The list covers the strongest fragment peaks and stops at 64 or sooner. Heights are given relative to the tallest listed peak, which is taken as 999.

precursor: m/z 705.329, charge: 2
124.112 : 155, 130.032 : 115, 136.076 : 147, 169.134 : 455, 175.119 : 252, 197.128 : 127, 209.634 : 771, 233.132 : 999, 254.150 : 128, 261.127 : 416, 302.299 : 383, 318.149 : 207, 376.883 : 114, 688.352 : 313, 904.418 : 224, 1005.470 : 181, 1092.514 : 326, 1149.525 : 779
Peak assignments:
175.12 y1 +R
688.35 y5
904.42 y7 +TD
1005.47 y8 +T
1092.51 y9 +S
1149.53 y10 +G
261.13 b2 +M[Oxidation]L
318.15 b3 +G
197.13 b2-CH4SO
254.15 b3-CH4SO
233.13 a2
Best match: M[Oxidation]LGSTTDNWNVR, very strong, 99%
Explained intensity: 65%; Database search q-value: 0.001

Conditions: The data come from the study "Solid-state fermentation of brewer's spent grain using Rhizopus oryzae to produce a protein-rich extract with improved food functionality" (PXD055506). Species in the dataset: Hordeum vulgare and Rhizopus arrhizus. Conditions of this sample: treatment: solid-state fermentation with Rhizopus oryzae; material: brewer's spent grain. For digestion, trypsin was used. Instrument = Q Exactive HF; fragmentation = HCD.